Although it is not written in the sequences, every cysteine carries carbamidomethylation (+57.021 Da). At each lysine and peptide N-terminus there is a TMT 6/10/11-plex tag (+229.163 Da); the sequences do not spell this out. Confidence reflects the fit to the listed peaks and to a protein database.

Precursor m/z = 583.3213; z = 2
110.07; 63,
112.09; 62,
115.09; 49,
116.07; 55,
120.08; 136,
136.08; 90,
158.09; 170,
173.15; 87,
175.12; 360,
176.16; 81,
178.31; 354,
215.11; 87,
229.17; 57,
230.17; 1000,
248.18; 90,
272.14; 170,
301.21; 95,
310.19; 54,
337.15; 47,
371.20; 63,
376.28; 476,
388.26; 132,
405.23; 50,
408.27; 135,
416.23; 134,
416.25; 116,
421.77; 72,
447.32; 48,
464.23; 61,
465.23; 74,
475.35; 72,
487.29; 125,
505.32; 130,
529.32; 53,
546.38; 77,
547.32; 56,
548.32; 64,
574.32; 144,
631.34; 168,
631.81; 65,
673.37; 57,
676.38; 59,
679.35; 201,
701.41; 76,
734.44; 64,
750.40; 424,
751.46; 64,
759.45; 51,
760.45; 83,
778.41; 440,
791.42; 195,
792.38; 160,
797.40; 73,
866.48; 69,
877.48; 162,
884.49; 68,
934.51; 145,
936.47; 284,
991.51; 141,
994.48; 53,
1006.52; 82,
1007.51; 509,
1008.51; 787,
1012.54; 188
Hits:
  WASGFVGGR (99%)
Elemental formula: C51[13C]4H81N14[15N]O13; Observed mass: 1164.628 Da; Residues the ladder does not order: none
Ion assignments:
y1 175.12
y7 679.35
y8 750.40
b1 416.25
b2 487.29
b3 574.32
b4 631.34
b5 778.41
b6 877.48
b7 934.51
y1-NH3 158.09
y2-NH3 215.11
y3-NH3 272.14
y4-NH3 371.20
a1 388.26
imm. R-NH3 112.09
imm. F 120.08
tag ion 230.17

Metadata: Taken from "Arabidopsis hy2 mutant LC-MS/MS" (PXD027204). The sample comes from Arabidopsis thaliana. Conditions of this sample: strain: Col-4; material: seedlings; genotype: wild type; medium: half-strength Murashige and Skoog, 1% sucrose, agar; fraction: 5. The proteins were cleaved with trypsin. These are HCD spectra acquired on Orbitrap Fusion Lumos.